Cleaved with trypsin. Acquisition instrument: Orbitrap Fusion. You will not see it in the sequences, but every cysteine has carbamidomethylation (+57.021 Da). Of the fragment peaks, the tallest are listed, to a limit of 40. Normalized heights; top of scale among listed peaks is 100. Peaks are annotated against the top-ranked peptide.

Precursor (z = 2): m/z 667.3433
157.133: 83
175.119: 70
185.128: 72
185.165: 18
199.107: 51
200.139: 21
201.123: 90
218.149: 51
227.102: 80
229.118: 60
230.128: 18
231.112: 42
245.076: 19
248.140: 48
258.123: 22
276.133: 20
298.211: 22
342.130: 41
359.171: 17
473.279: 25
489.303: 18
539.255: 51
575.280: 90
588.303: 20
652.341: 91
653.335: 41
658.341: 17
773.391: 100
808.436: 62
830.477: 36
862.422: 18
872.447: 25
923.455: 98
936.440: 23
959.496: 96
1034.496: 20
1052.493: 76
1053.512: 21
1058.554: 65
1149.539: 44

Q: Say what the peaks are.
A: 175.12 -> y1, 248.14 -> a2, 258.12 -> b2-H2O, 276.13 -> b2, 473.28 -> y4, 588.30 -> y5, 658.34 -> precursor-H2O++, 773.39 -> y7, 872.45 -> y8, 959.50 -> y9, 1058.55 -> y10

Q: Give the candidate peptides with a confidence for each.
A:
1. QFVSVGQDQGLR: 99%

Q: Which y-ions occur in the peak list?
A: y1, y4, y5, y7, y8, y9 and y10.

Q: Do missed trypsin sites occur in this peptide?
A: Missed sites: 0.

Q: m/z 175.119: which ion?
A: Peak at m/z 175.119, assigned y1: the last residue (R), charge 1+.